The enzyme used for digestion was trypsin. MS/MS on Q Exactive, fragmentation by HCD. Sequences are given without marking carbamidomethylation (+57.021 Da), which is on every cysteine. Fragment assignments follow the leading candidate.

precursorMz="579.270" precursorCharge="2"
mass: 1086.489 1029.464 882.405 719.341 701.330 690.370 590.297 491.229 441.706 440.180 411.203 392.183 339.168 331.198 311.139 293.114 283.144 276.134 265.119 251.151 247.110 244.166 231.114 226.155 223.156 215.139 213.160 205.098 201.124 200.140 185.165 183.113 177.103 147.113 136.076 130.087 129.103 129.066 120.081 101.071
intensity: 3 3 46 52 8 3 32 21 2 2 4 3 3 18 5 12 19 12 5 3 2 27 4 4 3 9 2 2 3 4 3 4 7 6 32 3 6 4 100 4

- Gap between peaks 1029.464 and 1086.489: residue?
  With a residue mass of 57.021, glycine (G) matches the gap of 57.025.

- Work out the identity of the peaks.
  147.113: y1; 244.166: y2; 331.198: y3; 491.229: y4; 590.297: y5; 719.341: y6; 882.405: y7; 441.706: y7^2+; 1029.464: y8; 1086.489: y9; 129.066: b2; 276.134: b3; 129.103: y1-18; 130.087: y1-17; 226.155: y2-18; 701.330: y6-18; 101.071: a2; 177.103: int(GF-28); 205.098: int(GF); 265.119: int(YE-28); 283.144: int(FY-28); 293.114: int(YE); 311.139: int(FY); 392.183: int(YEV); 440.180: int(FYE); 120.081: imm F; 136.076: imm Y

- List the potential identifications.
  AGFYEVCSPK - very strong